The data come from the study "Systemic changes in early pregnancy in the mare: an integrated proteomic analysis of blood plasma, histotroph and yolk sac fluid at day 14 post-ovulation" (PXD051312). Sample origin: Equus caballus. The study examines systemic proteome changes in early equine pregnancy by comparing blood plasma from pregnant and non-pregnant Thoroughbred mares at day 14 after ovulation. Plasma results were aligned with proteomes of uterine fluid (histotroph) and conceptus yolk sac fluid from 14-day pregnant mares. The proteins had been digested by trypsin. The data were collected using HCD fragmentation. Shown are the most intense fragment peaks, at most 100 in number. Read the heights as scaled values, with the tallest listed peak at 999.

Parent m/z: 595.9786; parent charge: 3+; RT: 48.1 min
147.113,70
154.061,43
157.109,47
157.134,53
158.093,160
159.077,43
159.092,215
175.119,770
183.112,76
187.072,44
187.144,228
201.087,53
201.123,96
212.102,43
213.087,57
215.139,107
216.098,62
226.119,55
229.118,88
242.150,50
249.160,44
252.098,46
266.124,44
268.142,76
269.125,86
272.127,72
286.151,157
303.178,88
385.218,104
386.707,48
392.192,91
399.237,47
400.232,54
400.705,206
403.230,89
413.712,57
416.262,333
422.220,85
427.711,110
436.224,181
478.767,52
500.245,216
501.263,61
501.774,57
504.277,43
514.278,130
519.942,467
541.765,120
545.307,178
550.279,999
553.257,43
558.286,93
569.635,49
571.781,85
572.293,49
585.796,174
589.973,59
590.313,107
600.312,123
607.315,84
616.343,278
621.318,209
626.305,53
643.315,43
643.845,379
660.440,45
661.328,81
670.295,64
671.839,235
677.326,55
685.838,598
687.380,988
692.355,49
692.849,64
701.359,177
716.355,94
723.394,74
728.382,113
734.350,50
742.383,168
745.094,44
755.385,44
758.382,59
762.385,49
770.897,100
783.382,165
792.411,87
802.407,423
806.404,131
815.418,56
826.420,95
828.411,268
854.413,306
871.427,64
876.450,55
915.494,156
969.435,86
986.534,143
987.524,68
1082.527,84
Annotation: 175.119 (y1); 303.178 (y2); 416.262 (y3); 545.307 (y4); 616.343 (y5); 687.380 (y6); 802.407 (y7); 915.494 (y8); 986.534 (y9); 643.845 (y12++); 701.359 (y13++); 519.942 (y14+++); 558.286 (y15+++); 229.118 (b2); 385.218 (b3); 500.245 (b4); 400.705 (b7++); 436.224 (b8++); 550.279 (b10++); 585.796 (b11++); 621.318 (b12++); 685.838 (b13++); 742.383 (b14++); 806.404 (b15++); 157.109 (y1-H2O); 158.093 (y1-NH3); 286.151 (y2-NH3); 399.237 (y3-NH3); 692.355 (y13-H2O++); 692.849 (y13-NH3++); 770.897 (y14-NH3++); 828.411 (y15-NH3++); 783.382 (b7-NH3); 392.192 (b7-NH3++); 854.413 (b8-NH3); 427.711 (b8-NH3++); 1082.527 (b10-NH3); 541.765 (b10-NH3++); 677.326 (b13-NH3++); 201.123 (a2); 589.973 (prec-H2O+++); 159.077 (internal DA-CO); 187.072 (internal DA); 201.087 (internal AE); 242.150 (internal LQ); 590.313 (prec-H2O+++ M+1)
Leading candidate: LDRDGSRALDAAELQR
Reliability: 0.99
PTMs: none; Calculated monoisotopic mass: 1784.9129 Da; Precursor mass error: +0.6 ppm; Share of listed intensity explained: 71%; Residues the ladder does not order: G5-R7